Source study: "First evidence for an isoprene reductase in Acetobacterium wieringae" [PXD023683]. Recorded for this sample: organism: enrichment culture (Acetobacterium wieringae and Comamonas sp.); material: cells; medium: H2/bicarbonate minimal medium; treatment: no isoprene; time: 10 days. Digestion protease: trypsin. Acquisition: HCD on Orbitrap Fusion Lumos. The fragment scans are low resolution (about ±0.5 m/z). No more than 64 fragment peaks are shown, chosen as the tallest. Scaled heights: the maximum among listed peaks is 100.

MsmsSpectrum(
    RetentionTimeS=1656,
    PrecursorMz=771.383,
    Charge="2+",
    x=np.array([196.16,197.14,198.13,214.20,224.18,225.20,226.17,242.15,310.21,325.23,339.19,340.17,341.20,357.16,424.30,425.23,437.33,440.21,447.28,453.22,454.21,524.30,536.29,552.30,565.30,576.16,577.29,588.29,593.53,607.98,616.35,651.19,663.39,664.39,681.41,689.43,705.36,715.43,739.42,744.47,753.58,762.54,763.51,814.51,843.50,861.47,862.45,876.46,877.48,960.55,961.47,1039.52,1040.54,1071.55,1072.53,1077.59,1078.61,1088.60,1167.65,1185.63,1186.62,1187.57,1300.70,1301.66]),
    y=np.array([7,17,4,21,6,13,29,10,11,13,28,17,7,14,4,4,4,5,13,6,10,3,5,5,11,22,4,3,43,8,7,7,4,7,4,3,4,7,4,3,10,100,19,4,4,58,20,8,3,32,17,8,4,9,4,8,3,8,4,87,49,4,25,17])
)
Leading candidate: QLDPQVVGEEHYK
How sure: 0.99
Theoretical neutral mass: 1540.7522 Da; Explained intensity: 75%; Bond coverage: 9 of 12; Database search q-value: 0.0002; Neutral mass: 1540.751 Da
Matched peaks:
mz,ion
310.21,y2
447.28,y3
576.16,y4
705.36,y5
861.47,y7
960.55,y8
1088.60,y9
1185.63,y10
593.53,y10(2+)
1300.70,y11
242.15,b2
357.16,b3
454.21,b4
681.41,b6
744.47,y6-H2O
843.50,y7-H2O
1071.55,y9-NH3
1167.65,y10-H2O
224.18,b2-H2O
225.20,b2-NH3
339.19,b3-H2O
437.33,b4-NH3
565.30,b5-NH3
663.39,b6-H2O
664.39,b6-NH3
1077.59,b10-H2O
214.20,a2
762.54,precursor-H2O(2+)
577.29,y4 M+1
862.45,y7 M+1
961.47,y8 M+1
1072.53,y9-NH3 M+1
1186.62,y10 M+1
1301.66,y11 M+1